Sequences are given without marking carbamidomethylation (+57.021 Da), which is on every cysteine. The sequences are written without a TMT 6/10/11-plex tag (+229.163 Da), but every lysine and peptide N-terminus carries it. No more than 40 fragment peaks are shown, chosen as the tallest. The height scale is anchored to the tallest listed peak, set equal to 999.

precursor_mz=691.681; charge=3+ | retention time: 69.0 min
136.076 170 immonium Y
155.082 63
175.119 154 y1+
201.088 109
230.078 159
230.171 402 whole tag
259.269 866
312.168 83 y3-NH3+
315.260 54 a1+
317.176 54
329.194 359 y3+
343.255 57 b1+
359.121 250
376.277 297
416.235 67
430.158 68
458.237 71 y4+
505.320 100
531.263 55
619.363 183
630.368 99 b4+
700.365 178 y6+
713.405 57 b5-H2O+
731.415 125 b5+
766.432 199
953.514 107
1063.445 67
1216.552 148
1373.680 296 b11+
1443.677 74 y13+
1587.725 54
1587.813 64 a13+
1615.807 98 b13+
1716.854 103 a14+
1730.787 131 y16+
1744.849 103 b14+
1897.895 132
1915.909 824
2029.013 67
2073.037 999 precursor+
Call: ISAETYAAVTDIEEPGR with a sodium ion in place of a proton (+21.982 Da) (unlocalised) (prob. 0.40) or something unlisted (prob. 0.60)
Observed mass: 2072.021 Da

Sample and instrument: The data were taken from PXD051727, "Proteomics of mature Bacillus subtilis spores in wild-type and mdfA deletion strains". Source organism: Bacillus subtilis PY79. Conditions of this sample: strain: PY79; material: mature spores; extract: high pH reversed-phase peptide fraction; fraction: 1. Proteins were cut into peptides with trypsin. The measurements were made on Orbitrap Fusion.